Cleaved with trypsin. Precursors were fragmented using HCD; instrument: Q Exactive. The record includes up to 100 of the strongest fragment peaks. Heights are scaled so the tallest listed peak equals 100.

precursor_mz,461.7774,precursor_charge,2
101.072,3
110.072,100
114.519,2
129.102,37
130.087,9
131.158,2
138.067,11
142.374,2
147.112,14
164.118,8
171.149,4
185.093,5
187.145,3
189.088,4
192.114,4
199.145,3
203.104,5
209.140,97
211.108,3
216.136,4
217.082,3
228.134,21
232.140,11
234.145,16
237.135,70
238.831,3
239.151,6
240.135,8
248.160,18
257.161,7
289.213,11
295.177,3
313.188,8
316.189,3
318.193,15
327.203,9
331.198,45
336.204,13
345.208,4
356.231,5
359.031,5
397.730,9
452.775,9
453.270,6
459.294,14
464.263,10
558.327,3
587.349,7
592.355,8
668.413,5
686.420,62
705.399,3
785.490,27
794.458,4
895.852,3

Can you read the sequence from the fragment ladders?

The uncharged mass of the precursor at m/z 461.7774 (2+) is 921.540 Da.

y ladder as read from the C-terminus, with water plus a proton (19.018) as the base:
y1 147.112: +128.094 = K
y2 234.145: +87.033 = S
y3 331.198: +97.053 = P
y4 459.294: +128.096 = K
y5 587.349: +128.055 = Q
y6 686.420: +99.071 = V
y7 785.490: +99.070 = V
Gap between the last y ion and the whole peptide (MH+): 137.06 = H

The b series goes from the N-terminus, and its starting value is a proton (1.007):
b2 237.135: +236.128 = a gap (could be H + V, in either order)
b3 336.204: +99.069 = V
b4 464.263: +128.059 = Q
b5 592.355: +128.092 = K
Interval from the last b ion to the full peptide (MH+ less H2O): 312.18 = residues not identified by this step

The match is HVVQKPSK (calculated mass 921.540 Da).

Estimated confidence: 99%
Peak identities:
imm Q 101.072
imm H 110.072
y1-H2O 129.102
y1-NH3 130.087
y1 147.112
internal-VV-CO 171.149
internal-PS 185.093
internal-VV 199.145
a2 209.140
y2-H2O 216.136
internal-VQ 228.134
y2 234.145
b2 237.135
internal-QK 257.161
y3-H2O 313.188
b3-H2O 318.193
internal-VVQ 327.203
y3 331.198
b3 336.204
b6++ 345.208
internal-VQK 356.231
precursor-H2O++ 452.775
precursor-NH3++ 453.270
y4 459.294
b4 464.263
y5 587.349
b5 592.355
y6-H2O 668.413
y6 686.420
y7 785.490